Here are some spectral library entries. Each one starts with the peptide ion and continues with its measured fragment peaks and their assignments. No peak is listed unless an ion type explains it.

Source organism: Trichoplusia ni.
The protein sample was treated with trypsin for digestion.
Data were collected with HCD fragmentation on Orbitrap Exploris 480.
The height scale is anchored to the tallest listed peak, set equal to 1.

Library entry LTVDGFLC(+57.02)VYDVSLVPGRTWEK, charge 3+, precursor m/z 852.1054
120.081=0.18 <immonium F>
129.102=0.32 <y1-H2O+>
130.086=0.10 <y1-NH3+>
133.043=0.14 <immonium C(cam)>
147.113=0.16 <y1+>
159.092=0.11 <immonium W>
187.144=0.28 <a2+>
197.129=0.21 <b2-H2O+>
215.139=0.25 <b2+>
310.212=0.10 <int(LVP)>
320.124=0.12 <int(DGF)>
437.231=0.11 <y7++>
873.458=1.00 <y7+>
961.497=0.09 <y16++>
961.996=0.12 <y16++ M+1>
972.527=0.22 <y8+>
1085.615=0.09 <y9+>
1121.057=0.09 <y19++>
1121.554=0.14 <y19++ M+1>
1172.646=0.29 <y10+>
1271.708=0.13 <y11+>
1386.736=0.11 <y12+>
1549.801=0.18 <y13+>
How sure: 0.99

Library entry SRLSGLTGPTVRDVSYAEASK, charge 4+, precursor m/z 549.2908
129.102=0.35 <y1-H2O+>
130.086=0.19 <y1-NH3+>
136.076=0.41 <immonium Y>
147.113=0.33 <y1+>
216.134=0.12 <y2-H2O+>
234.144=0.46 <y2+>
305.182=0.32 <y3+>
349.203=0.13 <b7-H2O++>
358.208=0.13 <b7++>
377.713=0.11 <b8-H2O++>
434.223=0.13 <y4+>
474.912=0.36 <y13+++>
501.278=1.00 <b5+>
505.262=0.31 <y5+>
544.789=0.14 <parent-H2O++++>
545.040=0.13 <parent-NH3++++>
586.367=0.53 <a6+>
612.813=0.20 <y11++>
614.362=0.90 <b6+>
663.338=0.53 <y12++>
668.325=0.22 <y6+>
687.414=0.13 <a7+>
697.400=0.11 <b7-H2O+>
702.862=0.11 <y13-H2O++>
703.360=0.12 <y13-H2O++ M+1>
711.865=0.99 <y13++>
715.409=0.17 <b7+>
731.373=0.12 <y14-H2O++>
740.376=0.75 <y14++>
754.915=0.17 <b15-H2O++>
755.356=0.13 <y7+>
772.432=0.24 <b8+>
790.898=0.37 <y15++>
How sure: 0.99

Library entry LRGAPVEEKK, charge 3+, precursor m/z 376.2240
129.102=0.49 <y1-H2O+>
130.086=0.07 <y1-NH3+>
147.113=0.13 <y1+>
193.624=0.02 <y3-H2O++>
199.629=0.08 <b4++>
248.155=0.50 <b5++>
257.197=0.02 <y2-H2O+>
258.145=0.08 <y4-H2O++>
275.208=0.16 <y2+>
327.214=0.04 <b3+>
365.211=0.03 <y6++>
370.256=0.19 <a4+>
386.240=0.07 <y3-H2O+>
387.188=0.04 <int(EEK)>
398.251=1.00 <b4+>
404.251=0.05 <y3+>
515.282=0.18 <y4-H2O+>
533.293=0.27 <y4+>
566.377=0.07 <a6+>
594.372=0.12 <b6+>
632.362=0.10 <y5+>
723.414=0.04 <b7+>
How sure: 0.99